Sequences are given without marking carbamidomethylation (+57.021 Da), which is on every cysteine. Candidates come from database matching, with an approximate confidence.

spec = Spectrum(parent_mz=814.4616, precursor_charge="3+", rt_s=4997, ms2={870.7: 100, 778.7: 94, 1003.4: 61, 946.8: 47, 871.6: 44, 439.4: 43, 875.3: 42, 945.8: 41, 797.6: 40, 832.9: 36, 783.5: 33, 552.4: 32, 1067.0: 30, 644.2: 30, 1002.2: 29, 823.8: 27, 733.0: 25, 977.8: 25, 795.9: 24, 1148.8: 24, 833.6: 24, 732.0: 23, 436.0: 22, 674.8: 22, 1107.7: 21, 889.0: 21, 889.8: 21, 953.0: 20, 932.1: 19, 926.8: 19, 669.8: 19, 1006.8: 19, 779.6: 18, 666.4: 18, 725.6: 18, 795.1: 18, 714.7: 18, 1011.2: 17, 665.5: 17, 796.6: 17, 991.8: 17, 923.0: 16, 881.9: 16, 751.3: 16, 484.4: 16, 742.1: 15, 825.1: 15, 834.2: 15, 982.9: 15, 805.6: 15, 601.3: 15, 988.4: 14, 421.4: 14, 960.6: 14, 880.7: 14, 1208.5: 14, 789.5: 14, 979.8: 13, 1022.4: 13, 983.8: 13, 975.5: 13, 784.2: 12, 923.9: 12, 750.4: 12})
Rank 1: QLEILQQQLLQEQALLLEYK
Chance of being right: 0.99
Modified residues: none
Theoretical neutral mass: 2440.3577 Da
Intensity explained: 34%
Cleavages seen: 10 of 19
Source protein: Misshapen-like kinase 1 (zebrafish) (Mink1, J3QM71)
Protein's organism: Mus musculus
Neutral mass: 2440.363 Da
Residues whose order the peaks leave open: Q1-I4, L5-Q6, Q8-L9, L10-E12, Q13-A14, Y19-K20
Assigned peaks:
439.4  y3
484.4  b4
552.4  y4
665.5  y5
674.8  y11^2
725.6  b6
733.0  b12^2
778.7  y6
779.6  y6+i
795.1  y13^2
823.8  b14-H2O^2
832.9  b14^2
889.0  b15^2
945.8  b16^2
977.8  y8
979.8  y16^2
1002.2  b17^2
1067.0  b18^2

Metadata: The sample is from Mus musculus. Sample details: run type: fraction series; material: brain; extract: whole proteome, in-gel tryptic digest; fraction: 3. The peptides come from proteins digested with trypsin. Measured on LTQ Orbitrap (CID). Fragment m/z values are accurate only to about 0.5.